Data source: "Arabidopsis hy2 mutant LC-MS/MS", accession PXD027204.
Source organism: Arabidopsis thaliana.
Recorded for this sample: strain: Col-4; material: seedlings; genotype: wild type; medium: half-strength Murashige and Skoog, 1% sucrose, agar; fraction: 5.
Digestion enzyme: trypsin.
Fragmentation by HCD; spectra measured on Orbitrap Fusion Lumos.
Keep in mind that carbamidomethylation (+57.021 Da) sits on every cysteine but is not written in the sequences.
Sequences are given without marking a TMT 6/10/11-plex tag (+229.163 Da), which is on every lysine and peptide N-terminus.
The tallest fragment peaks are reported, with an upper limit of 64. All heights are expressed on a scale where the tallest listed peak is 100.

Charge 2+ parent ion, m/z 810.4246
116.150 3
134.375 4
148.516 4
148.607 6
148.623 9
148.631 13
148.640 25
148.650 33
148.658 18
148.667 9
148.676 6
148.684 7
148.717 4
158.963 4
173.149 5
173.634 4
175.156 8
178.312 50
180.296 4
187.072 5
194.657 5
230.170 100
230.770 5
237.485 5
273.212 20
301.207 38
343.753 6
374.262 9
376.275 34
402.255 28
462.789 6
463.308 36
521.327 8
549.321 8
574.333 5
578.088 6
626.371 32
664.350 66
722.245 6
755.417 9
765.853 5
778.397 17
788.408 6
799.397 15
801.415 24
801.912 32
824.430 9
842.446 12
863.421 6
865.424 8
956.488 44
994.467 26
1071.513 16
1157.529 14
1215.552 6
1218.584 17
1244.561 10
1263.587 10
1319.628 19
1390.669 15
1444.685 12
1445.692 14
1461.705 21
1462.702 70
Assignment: ATFDNSEYSK (0.99)
Modifications: only the fixed ones | Matched intensity: 59% | Observed mass: 1618.835 Da | Order not shown by the fragments: none
Explained peaks:
whole tag	230.170
a1	273.212
b1	301.207
a2	374.262
y1	376.275
b2	402.255
y2	463.308
a3	521.327
b3	549.321
y3	626.371
b4	664.350
y4	755.417
b5	778.397
p-H2O²⁺	801.415
p-NH3²⁺	801.912
y5-H2O	824.430
y5	842.446
b6	865.424
y6	956.488
b7	994.467
y7	1071.513
b8	1157.529
y8	1218.584
b9	1244.561
y9	1319.628